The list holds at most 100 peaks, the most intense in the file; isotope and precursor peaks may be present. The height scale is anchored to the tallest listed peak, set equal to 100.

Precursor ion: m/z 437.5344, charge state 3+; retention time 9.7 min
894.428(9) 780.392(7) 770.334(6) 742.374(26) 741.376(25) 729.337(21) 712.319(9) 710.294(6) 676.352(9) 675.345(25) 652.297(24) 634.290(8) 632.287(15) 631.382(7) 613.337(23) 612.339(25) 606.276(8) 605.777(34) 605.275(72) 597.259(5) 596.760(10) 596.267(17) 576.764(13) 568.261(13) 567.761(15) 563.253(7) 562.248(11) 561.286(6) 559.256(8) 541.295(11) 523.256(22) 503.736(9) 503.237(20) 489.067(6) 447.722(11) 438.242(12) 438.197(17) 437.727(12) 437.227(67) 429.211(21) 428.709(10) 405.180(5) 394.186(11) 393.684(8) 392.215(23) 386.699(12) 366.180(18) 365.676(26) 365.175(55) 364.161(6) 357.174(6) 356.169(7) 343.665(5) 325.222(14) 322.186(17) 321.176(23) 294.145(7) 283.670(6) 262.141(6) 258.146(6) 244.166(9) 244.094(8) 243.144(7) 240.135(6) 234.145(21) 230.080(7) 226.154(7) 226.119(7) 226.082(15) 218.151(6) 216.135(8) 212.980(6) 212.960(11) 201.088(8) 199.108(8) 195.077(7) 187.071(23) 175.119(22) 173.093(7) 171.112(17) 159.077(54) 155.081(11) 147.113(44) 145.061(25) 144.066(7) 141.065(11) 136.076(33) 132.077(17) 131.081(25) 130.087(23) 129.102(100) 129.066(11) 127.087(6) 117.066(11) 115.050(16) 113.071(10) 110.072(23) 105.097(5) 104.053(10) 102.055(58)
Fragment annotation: 102.055 -> immonium E | 104.053 -> immonium M | 129.102 -> y1-H2O | 130.087 -> y1-NH3 | 131.081 -> a2 | 141.065 -> b2-H2O | 147.113 -> y1 | 159.077 -> b2 | 216.135 -> y2-H2O | 234.145 -> y2 | 321.176 -> y3 | 392.215 -> y4 | 447.722 -> y8^2 | 503.237 -> y9-H2O^2 | 503.736 -> y9-H2O^2 iso1 | 523.256 -> y5 | 567.761 -> y10-H2O^2 | 568.261 -> y10-H2O^2 iso1 | 576.764 -> y10^2 | 596.267 -> y11-H2O^2 | 596.760 -> y11-NH3^2 | 597.259 -> y11-NH3^2 iso1 | 605.275 -> y11^2 | 605.777 -> y11^2 iso1 | 606.276 -> y11^2 iso2 | 634.290 -> y6-H2O | 652.297 -> y6 | 770.334 -> b7-H2O | 780.392 -> y7 | 894.428 -> y8
Call: TGEENKEMASSK
P(correct): 0.99
Mods: none; Formula: C51H87N15O23S; Share of listed intensity explained: 42%; Bond coverage: 10 of 11; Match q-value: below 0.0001; Neutral mass: 1309.581 Da; Stretches of unproven order: none

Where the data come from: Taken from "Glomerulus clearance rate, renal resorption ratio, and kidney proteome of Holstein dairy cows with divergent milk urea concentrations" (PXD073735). The origin of the sample is Bos taurus. Experimental condition: strain: German Holstein; material: kidney cortex and medulla; medium: total mixed ration, 15% crude protein. The sample was digested using trypsin. The mass spectrometer was Q Exactive HF.